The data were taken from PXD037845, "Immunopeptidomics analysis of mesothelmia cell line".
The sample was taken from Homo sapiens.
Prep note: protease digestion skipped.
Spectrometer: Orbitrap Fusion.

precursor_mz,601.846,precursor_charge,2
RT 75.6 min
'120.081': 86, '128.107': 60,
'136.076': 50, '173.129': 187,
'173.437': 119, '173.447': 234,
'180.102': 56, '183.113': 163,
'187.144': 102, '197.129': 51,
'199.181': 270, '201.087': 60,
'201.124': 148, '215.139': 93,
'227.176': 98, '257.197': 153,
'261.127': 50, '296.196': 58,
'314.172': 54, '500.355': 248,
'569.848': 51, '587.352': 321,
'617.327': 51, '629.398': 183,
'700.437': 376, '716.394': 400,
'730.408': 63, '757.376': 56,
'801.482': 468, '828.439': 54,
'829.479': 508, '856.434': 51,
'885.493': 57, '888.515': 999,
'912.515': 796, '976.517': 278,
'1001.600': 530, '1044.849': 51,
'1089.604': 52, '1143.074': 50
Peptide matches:
  IIM[Oxidation]LEALERV: 0.99
PTMs: oxidation on M3
Molecular formula: C53H95N13O16S
Calculated mass: 1201.6740 Da
Cleavages seen: 5 of 9
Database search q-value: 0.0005
Measured neutral mass: 1201.677 Da
What each peak is:
587.35,y5
716.39,y6
829.48,y7
976.52,y8
1089.60,y9
227.18,b2
912.52,y8-CH4SO
199.18,a2
569.85,p-CH4SO^2
314.17,int(LEA)